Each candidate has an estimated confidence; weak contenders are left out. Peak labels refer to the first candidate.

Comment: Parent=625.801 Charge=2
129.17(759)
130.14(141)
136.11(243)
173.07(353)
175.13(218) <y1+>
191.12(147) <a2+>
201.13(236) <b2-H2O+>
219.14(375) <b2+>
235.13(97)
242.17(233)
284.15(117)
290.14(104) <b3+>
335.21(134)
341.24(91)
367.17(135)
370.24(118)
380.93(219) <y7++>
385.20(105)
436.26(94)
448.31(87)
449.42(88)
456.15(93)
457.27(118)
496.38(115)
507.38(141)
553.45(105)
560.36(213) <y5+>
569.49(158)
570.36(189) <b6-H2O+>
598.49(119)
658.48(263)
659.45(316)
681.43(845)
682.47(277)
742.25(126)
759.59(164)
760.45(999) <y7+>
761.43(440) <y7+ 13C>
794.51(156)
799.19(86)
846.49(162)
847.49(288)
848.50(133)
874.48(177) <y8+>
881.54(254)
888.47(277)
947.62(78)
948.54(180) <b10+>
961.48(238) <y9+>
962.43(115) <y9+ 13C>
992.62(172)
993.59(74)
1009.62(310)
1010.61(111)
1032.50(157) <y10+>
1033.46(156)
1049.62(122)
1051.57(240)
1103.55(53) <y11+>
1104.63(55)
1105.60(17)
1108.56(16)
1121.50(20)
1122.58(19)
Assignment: FAASNPCGSIQR
Posterior probability: 99%
Chemical formula: C52H83N17O17S
Calculated mass: 1249.5874 Da
Bonds covered: 8 of 11
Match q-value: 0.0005
Taxon: Mus musculus
Precursor neutral mass: 1249.587 Da
Residues whose order the peaks leave open: P6-C7, G8-I10

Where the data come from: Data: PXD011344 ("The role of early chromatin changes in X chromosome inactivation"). Sample origin: Mus musculus. Digestion was done with trypsin. Fragmentation by HCD; spectra measured on Orbitrap Fusion. Fragment tolerance: 0.5 m/z.